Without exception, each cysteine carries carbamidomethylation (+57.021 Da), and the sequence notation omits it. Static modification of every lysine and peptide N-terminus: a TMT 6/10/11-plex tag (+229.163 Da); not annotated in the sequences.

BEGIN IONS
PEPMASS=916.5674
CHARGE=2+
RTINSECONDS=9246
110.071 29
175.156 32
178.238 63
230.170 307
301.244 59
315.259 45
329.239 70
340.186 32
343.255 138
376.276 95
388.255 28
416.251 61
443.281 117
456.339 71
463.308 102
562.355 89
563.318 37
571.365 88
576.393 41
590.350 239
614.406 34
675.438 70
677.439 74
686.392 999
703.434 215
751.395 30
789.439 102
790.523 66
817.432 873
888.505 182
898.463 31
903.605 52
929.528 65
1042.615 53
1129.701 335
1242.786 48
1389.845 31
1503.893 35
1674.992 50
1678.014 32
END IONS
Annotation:
376.276  y1+ +K
463.308  y2+ +S
576.393  y3+ +L
677.439  y4+ +T
790.523  y5+ +I
903.605  y6+ +I
1129.701  y8+ +PE
1242.786  y9+ +L
1389.845  y10+ +F
1503.893  y11+ +N
329.239  b1+ +V
443.281  b2+ +N
590.350  b3+ +F
703.434  b4+ +L
929.528  b6+ +PE
1042.615  b7+ +I
301.244  a1+
562.355  a3+
675.438  a4+
340.186  LPE internal
230.170  cleaved tag
Best candidate: VNFLPEIITLSK
Assignment confidence: very strong, 99%
Modifications: only the fixed ones
Precursor mass error: -1.2 ppm
Matched intensity: 43%
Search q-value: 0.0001
Protein: AAA+ ATPase domain-containing protein (DYNC1H1, A0ABI7XU61)
Protein's organism: Felis catus
Observed mass: 1831.120 Da

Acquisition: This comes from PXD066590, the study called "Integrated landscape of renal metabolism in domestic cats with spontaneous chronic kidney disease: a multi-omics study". The sample comes from Felis catus. Recorded for this sample: material: kidney medulla. Digestion: trypsin. The mass spectrometer was Orbitrap Fusion Lumos.